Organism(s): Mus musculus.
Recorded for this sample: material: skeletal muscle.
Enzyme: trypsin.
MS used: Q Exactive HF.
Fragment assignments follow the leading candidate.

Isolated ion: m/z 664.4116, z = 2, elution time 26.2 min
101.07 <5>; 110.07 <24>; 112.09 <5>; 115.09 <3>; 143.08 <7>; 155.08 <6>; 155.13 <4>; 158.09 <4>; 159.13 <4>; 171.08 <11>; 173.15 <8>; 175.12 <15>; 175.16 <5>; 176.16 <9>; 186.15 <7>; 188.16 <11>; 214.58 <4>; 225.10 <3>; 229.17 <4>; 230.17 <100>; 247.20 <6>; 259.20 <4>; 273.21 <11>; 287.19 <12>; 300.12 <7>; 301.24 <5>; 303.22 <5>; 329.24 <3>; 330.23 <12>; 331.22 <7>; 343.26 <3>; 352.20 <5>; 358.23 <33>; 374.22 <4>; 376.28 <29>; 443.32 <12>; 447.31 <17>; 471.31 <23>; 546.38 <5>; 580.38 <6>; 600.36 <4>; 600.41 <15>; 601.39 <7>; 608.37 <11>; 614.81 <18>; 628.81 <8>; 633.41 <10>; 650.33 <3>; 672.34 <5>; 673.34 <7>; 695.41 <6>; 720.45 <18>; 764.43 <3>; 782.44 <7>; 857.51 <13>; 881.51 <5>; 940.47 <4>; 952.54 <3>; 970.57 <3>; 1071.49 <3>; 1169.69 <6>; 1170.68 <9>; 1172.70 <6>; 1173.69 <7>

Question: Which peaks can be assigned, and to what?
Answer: y1 +K(tmt) = 376.28, y2 +A = 447.31, y3 +V = 546.38, y4 +S = 633.41, y5 +S = 720.45, y6 +H = 857.51, b1 +(tmt)-G = 287.19, b2 +A = 358.23, b3 +I = 471.31, b4 +H = 608.37, b5 +S = 695.41, b6 +S = 782.44, b7 +V = 881.51, b8 +A = 952.54, b6-H2O = 764.43, a1 = 259.20, a2 = 330.23, a3 = 443.32, a4 = 580.38, imm(H) = 110.07, whole tag = 230.17

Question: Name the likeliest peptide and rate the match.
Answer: (tmt)-GAIHSSVAK(tmt)
P(correct): 0.99